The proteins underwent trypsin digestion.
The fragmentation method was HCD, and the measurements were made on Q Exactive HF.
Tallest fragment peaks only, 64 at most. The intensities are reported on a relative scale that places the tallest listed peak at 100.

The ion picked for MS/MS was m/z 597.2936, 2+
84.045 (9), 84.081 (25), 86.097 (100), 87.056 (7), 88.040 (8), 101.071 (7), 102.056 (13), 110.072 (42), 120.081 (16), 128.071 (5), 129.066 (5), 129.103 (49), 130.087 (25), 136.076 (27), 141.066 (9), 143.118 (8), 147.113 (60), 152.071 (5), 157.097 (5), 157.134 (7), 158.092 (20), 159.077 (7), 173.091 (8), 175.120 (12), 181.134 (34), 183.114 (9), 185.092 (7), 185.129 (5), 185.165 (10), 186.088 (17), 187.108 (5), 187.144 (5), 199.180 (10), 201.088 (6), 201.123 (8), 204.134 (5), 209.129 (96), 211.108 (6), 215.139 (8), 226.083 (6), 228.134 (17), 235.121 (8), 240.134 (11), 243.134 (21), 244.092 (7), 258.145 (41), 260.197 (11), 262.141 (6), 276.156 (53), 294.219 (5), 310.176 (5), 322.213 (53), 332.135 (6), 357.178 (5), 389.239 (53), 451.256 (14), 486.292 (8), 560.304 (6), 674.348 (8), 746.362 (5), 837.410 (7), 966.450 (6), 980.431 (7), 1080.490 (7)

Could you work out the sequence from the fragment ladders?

The precursor m/z of 597.2936 at charge 2+ translates to a neutral mass of 1192.573 Da.

Beginning at water plus a proton (19.018), read the y ions from the C-terminus:
y1 147.113: +128.095 = K
y2 260.197: +113.084 = L/I
y3 389.239: +129.042 = E
y5 560.304: +171.065 = perhaps G + N (order unknown)
y6 674.348: +114.044 = N
y7 837.410: +163.062 = Y
y8 966.450: +129.040 = E
y9 1080.490: +114.040 = N
From the end of the y ladder to the whole peptide (MH+): 113.09 = L/I

b ladder (N-terminus first), start = proton (1.007):
b2 228.134: +227.127 = perhaps A + R, or L/I + N, or Q + V (order unknown)
b3 357.178: +129.044 = E

Result: LNEYN<171.065>ELK, incomplete where a mass is shown. L = Leu or Ile.

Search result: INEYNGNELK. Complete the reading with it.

GN accounts for the 171.065 gap (calc. 171.064).
Total: 1192.572 Da calculated, 1192.573 Da from the precursor.

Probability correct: 99%
Labelled peaks:
- E-H2O immonium, 84.045
- K-NH3 immonium, 84.081
- L/I immonium, 86.097
- N immonium, 87.056
- E immonium, 102.056
- y_1-H2O, 129.103
- y_1-NH3, 130.087
- Y immonium, 136.076
- y_1, 147.113
- b_2-NH3, 211.108
- b_2, 228.134
- y_2, 260.197
- b_3, 357.178
- y_3, 389.239
- y_5, 560.304
- y_6, 674.348
- y_7, 837.410
- y_8, 966.450
- y_9, 1080.490